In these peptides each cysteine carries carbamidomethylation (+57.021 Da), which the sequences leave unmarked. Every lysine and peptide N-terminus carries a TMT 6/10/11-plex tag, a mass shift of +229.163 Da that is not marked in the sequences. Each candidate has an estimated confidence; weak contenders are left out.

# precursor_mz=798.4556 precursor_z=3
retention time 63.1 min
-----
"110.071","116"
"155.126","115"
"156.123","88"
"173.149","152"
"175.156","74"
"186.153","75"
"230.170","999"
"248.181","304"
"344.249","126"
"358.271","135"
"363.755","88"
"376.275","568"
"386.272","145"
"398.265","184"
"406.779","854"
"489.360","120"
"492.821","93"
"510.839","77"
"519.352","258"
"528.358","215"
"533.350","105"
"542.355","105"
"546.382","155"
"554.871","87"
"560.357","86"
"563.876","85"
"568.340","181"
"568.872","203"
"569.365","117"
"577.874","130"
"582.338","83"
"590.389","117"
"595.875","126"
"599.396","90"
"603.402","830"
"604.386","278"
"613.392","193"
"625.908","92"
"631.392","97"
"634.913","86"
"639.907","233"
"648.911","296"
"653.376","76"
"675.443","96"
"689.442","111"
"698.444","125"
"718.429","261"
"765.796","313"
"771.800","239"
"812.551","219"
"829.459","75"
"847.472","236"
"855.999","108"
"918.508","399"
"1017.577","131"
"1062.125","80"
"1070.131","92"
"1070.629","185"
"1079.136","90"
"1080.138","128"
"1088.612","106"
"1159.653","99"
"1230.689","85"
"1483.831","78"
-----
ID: RKS(+79.97)PGVAAAVAEDGGLK - confident
Modified residues: phosphorylation on S3
Precursor error: +0.1 ppm
Share of listed intensity explained: 58%
Bond coverage: 13 of 16
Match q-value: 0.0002
Source protein: DCN1-like protein 5 (DCUN1D5, Q9BTE7)
Protein positions: 7-23
Taxon: Homo sapiens
Precursor neutral mass: 2392.345 Da
Fragment assignments: y1 376.275, y2 489.360, y3 546.382, y4 603.402, y5 718.429, y6 847.472, y7 918.508, y8 1017.577, y9 1088.612, y10 1159.653, y11 1230.689, y14 1483.831, b1 386.272, b6^2+ 582.338, b8^2+ 653.376, y6-H2O 829.459, b2-NH3^2+ 363.755, b3-H3PO4 812.551, b3-H3PO4^2+ 406.779, b6-H3PO4^2+ 533.350, b7-H3PO4^2+ 568.872, b8-H3PO4^2+ 604.386, b9-H3PO4^2+ 639.907, b10-H3PO4^2+ 689.442, precursor-H3PO4^3+ 765.796, intact tag 230.170

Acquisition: Origin (species): Homo sapiens. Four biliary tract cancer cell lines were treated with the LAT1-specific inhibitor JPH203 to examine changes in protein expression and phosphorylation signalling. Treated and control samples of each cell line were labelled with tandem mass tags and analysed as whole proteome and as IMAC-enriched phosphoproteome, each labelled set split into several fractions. Experimental condition: strain: HuCCT1; material: biliary tract cancer cells; extract: IMAC phosphopeptide enrichment. The proteins were cleaved with trypsin. The spectra were recorded on Q Exactive.